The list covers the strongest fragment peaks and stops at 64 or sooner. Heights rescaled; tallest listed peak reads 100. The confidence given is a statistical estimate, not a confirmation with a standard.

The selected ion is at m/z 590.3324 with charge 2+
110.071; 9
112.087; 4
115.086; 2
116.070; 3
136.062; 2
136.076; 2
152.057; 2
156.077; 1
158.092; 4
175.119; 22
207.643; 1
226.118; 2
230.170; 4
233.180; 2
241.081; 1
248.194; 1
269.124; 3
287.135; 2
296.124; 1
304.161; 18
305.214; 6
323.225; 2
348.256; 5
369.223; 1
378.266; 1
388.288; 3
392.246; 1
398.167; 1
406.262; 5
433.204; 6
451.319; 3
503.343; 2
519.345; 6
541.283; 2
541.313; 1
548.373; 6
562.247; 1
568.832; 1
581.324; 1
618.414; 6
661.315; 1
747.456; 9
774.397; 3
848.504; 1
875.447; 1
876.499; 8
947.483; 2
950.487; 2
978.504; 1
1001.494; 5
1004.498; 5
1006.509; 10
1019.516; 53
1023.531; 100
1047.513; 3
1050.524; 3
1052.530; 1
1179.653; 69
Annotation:
175.119 y1 +R
304.161 y2 +E
433.204 y3 +E
562.247 y4 +E
661.315 y5 +V
774.397 y6 +L
406.262 b1 +[+304.2071]-T
519.345 b2 +L
618.414 b3 +V
747.456 b4 +E
876.499 b5 +E
158.092 y1-NH3
287.135 y2-NH3
378.266 a1
848.504 a5
581.324 prec-H2O^2+
1179.653 prec
112.087 R-NH3 immonium
305.214 tag ion
Top candidate: [+304.2071]-TLVEEER 99%
Modifications: a TMTpro tag on the N-terminus; Calculated monoisotopic mass: 1178.6468 Da; Explained intensity: 41%; Cleavages seen: 6 of 6; Protein match: SRC kinase signaling inhibitor 1 (Srcin1, Q9QXY2); Residues: 747-753; Species: Rattus norvegicus; Order not fixed by the main ion series: none

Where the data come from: The specimen is from Rattus norvegicus. Sample conditions: material: hippocampus; time: aged (70 weeks old at start); extract: phosphopeptide enrichment; tmt mix: ethanol gavage and water gavage rats; fraction: 4. Protease used: trypsin. The instrument was Q Exactive HF.